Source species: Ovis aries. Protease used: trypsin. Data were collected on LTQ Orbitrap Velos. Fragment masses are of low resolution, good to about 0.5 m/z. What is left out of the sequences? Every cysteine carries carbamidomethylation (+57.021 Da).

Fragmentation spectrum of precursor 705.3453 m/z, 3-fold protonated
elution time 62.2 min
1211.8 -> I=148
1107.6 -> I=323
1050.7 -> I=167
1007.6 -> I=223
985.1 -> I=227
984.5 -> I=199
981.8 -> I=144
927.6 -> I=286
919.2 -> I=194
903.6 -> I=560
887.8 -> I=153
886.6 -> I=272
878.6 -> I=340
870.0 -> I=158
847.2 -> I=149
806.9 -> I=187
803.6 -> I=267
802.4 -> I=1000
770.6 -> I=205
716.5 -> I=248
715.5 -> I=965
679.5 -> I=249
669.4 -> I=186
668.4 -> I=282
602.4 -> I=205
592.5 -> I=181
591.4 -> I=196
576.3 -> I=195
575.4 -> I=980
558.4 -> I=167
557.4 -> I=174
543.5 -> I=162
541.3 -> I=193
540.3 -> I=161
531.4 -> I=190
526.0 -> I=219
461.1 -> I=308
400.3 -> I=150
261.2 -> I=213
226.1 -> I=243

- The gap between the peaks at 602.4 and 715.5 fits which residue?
  Difference 113.1, in line with leucine or isoleucine (L/I) (residue mass 113.1).

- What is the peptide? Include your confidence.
  * GDKVMAIYEGFTVQNEANK (confidence 99%)

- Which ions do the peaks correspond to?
  802.4 y7, 575.4 y5, 715.5 b7, 903.6 y8, 878.6 b8, 1107.6 y10, 461.1 y4, 927.6 b17++, 803.6 y7 13C, 716.5 b7 13C, 1007.6 b9, 526.0 y9++, 261.2 y2, 602.4 b6, 770.6 b14++, 984.5 b18++, 576.3 y5 13C, 531.4 b5, 557.4 y5-H2O, 1050.7 y9, 400.3 b4, 1211.8 b11

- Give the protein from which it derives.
  Fibrinogen beta chain (JEQ12_007054, A0A836CUX2), residues 352 to 370 (other genes whose proteins hold it: 1).